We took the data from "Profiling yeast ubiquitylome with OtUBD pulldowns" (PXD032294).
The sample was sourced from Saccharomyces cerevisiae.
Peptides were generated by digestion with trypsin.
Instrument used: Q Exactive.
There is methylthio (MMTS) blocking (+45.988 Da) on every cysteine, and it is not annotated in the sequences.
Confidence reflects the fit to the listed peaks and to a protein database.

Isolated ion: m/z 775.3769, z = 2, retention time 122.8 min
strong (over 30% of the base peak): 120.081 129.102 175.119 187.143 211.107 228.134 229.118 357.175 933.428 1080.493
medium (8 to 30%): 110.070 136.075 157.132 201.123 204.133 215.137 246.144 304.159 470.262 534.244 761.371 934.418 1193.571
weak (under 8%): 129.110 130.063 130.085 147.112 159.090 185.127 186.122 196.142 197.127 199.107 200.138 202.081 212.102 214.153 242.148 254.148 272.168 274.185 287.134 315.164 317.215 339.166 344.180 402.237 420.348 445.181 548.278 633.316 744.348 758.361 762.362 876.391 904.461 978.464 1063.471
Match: [Acetyl]-SVQIFGDQVTEER [0.99]
Explained intensity: 64%
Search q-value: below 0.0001
From protein: T-complex protein 1 subunit beta (CCT2, P39076)
Position in protein: 2-14
Assigned peaks: {"F immonium": 120.081, "y(1)": 175.119, "int VQ-28": 200.138, "a(2)": 201.123, "b(2)-18": 211.107, "int QI-28": 214.153, "int VQ": 228.134, "b(2)": 229.118, "int QI": 242.148, "y(2)-17": 287.134, "y(2)": 304.159, "b(3)-18": 339.166, "b(3)": 357.175, "b(4)": 470.262, "y(4)": 534.244, "y(5)": 633.316, "y(6)-17": 744.348, "y(6)": 761.371, "y(7)": 876.391, "y(8)": 933.428, "y(9)-17": 1063.471, "y(9)": 1080.493, "y(10)": 1193.571}